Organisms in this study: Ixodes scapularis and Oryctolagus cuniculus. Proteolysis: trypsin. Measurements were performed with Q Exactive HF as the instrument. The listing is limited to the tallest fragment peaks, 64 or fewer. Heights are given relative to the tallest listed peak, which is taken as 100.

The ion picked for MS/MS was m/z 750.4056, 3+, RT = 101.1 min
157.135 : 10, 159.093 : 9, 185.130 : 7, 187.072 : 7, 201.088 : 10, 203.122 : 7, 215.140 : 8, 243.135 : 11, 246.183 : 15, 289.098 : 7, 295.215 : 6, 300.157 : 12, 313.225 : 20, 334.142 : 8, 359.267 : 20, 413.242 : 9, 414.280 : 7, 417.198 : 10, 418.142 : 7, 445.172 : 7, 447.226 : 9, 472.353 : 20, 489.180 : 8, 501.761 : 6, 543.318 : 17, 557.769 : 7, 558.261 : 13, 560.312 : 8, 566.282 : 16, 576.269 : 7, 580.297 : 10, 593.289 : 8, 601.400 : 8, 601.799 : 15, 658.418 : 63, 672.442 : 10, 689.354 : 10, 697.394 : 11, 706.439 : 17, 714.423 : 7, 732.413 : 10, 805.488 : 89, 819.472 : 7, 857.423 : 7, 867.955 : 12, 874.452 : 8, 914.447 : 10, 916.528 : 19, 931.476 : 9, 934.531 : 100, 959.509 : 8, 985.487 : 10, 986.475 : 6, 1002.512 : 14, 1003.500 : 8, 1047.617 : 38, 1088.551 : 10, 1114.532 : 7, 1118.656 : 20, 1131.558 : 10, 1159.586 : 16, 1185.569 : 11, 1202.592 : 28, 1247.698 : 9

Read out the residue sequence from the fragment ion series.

The precursor sits at m/z 750.4056 with charge 3+, so the neutral mass is 2248.195 Da.

y series, C-terminal residue first, counted from water plus a proton (19.018):
y2 246.183: +227.165 = possibly K + V (order not shown)
y3 359.267: +113.084 = L/I
y4 472.353: +113.086 = L/I
y5 601.400: +129.047 = E
y6 658.418: +57.018 = G
y7 805.488: +147.070 = F
y8 934.531: +129.043 = E
y9 1047.617: +113.086 = L/I
y10 1118.656: +71.039 = A
y11 1247.698: +129.042 = E
Subtracting the last y ion from MH+: 1001.50 = an open gap

b ladder, read from the N-terminal end, beginning with a proton (1.007):
b? 313.225: +312.218 = perhaps R + R
b? 543.318: +230.093 = possibly E + T, or M + V (order not shown)
b? 714.423: +171.105 = K(+43.01)
b? 874.452: +160.029 = C(+57.02)
b? 931.476: +57.024 = G
b? 1002.512: +71.036 = A
b? 1131.558: +129.046 = E
b? 1202.592: +71.034 = A

Combined: <312.218><230.093>K(carb)C(cam)GAEALEFGELL<227.165>. These steps give only the mass of each gap. L = Leu or Ile.

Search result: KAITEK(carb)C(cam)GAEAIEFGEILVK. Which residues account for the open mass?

312.218 Da is KAI, whose residues add up to 312.216.
230.093 Da is TE, whose residues add up to 230.090.
227.165 Da is VK, whose residues add up to 227.163.
Whole peptide: calculated 2248.177 Da, measured 2248.195.

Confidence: good, 90%
Fragment ions: y2 246.18; y3 359.27; y4 472.35; y5 601.40; y6 658.42; y7 805.49; y8 934.53; y9 1047.62; y10 1118.66; y11 1247.70; b3 313.23; b5 543.32; b6 714.42; b7 874.45; b8 931.48; b9 1002.51; b9++ 501.76; b10 1131.56; b10++ 566.28; b11 1202.59; b11++ 601.80; y8-H2O 916.53; b3-H2O 295.22; b6-NH3 697.39; b7-NH3 857.42; b8-NH3 914.45; b9-NH3 985.49; b10-NH3 1114.53; b10-NH3++ 557.77; b11-NH3 1185.57; b11-NH3++ 593.29; internal AI-CO 157.14; internal AI 185.13; internal GE 187.07; internal AE 201.09; internal IT 215.14; internal IE 243.14; internal C(cam)GA 289.10; internal GEI 300.16; internal EFG 334.14; internal GEIL 413.24; internal C(cam)GAE 418.14; internal IEFG 447.23